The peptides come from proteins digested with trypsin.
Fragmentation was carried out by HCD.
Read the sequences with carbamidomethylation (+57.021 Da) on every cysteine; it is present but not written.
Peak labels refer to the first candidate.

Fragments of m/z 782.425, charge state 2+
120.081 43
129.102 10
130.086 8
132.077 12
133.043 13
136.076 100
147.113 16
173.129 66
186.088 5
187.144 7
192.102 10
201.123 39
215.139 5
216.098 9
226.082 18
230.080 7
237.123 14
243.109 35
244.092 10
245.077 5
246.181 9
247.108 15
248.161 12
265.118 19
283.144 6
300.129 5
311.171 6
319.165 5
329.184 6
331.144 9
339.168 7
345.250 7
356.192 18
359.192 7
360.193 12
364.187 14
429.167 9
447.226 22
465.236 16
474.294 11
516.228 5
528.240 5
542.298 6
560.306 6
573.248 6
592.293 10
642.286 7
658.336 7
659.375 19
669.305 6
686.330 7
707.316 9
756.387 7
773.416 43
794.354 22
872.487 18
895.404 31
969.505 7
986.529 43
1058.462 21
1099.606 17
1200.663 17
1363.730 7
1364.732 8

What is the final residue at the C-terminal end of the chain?
Lysine, i.e. K.

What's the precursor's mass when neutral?
That works out to 1562.835 Da: (m/z − 1.00728) × 2.

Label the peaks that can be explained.
136.076 [imm(Y)]; 173.129 [a2]; 773.416 [y7]; 986.529 [y9]; 201.123 [b2]; 447.226 [b4-H2O]; 265.118 [YT internal]; 659.375 [y6]; 872.487 [y8]; 1200.663 [y11]; 1099.606 [y10]; 147.113 [y1]; 465.236 [b4]; 247.108 [YT-H2O internal]; 237.123 [YT-CO internal]; 364.187 [b3]; 474.294 [y4]; 129.102 [y1-H2O]; 246.181 [y2]; 130.086 [y1-NH3]; 1364.732 [y12 isotope]; 1363.730 [y12]; 756.387 [y7-NH3]; 345.250 [y3]; 187.144 [TL-CO internal]; 969.505 [y9-NH3]; 311.171 [TLN-H2O internal]; 560.306 [b5-H2O]; 329.184 [TLN internal]; 300.129 [NGQ internal]; 215.139 [TL internal]; 186.088 [GQ internal]

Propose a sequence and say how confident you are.
- SIYTLNVNGQEVVK | 0.99

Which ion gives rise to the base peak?
m/z 136.076 is identified as imm(Y), representing the immonium ion of tyrosine.

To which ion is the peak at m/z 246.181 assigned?
m/z 246.181: y2, the last 2 residues (VK), charge 1+.